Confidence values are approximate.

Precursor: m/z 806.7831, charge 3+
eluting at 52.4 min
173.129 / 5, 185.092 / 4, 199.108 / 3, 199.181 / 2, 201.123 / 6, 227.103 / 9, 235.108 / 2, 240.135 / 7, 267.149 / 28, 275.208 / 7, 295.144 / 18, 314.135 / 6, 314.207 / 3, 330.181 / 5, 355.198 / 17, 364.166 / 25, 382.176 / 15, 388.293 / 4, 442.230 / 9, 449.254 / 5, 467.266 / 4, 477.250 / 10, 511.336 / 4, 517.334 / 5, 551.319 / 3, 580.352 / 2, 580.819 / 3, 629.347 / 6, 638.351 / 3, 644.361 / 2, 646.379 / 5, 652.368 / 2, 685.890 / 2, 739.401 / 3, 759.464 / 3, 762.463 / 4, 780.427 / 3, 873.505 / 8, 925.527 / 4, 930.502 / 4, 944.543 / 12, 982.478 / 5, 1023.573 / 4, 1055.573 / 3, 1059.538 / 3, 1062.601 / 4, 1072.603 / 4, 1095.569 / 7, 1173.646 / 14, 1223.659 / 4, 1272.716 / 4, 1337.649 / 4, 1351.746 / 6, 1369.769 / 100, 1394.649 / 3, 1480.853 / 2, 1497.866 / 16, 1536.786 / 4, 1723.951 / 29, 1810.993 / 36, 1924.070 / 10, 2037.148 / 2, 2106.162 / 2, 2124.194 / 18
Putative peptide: FFSLISPEKPVTQANIEEIKK
Estimated probability: 0.99
Modified residues: none
Theoretical neutral mass: 2417.3206 Da
Bonds covered: 17 of 20
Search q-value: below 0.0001
Fragment assignments:
- y2, 275.208
- y3, 388.293
- y4, 517.334
- y5, 646.379
- y6, 759.464
- y7, 873.505
- y8, 944.543
- y9, 1072.603
- y10, 1173.646
- y11, 1272.716
- y12, 1369.769
- y13, 1497.866
- y15, 1723.951
- y16, 1810.993
- y17, 1924.070
- y18, 2037.148
- y19, 2124.194
- y19^2+, 1062.601
- b2, 295.144
- b3, 382.176
- y5-NH3, 629.347
- y9-NH3, 1055.573
- b3-H2O, 364.166
- b4-H2O, 477.250
- a2, 267.149
- internal SL-CO, 173.129
- internal SP, 185.092
- internal PE-CO, 199.108
- internal SL, 201.123
- internal PE, 227.103
- internal FS, 235.108
- internal SPE, 314.135
- internal SLI, 314.207
- internal PEK, 355.198
- internal SPEK, 442.230
- internal PEKPV, 551.319
- internal PEKPVT, 652.368

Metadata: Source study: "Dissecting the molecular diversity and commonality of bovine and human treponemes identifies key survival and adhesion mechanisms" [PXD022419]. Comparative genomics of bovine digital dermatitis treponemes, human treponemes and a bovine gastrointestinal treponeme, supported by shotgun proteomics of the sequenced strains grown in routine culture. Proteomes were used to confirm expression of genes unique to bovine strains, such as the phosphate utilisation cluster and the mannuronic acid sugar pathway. Experimental condition: organism: Treponema phagedenis; material: cell pellet. enzyme=trypsin. MS used: Q Exactive.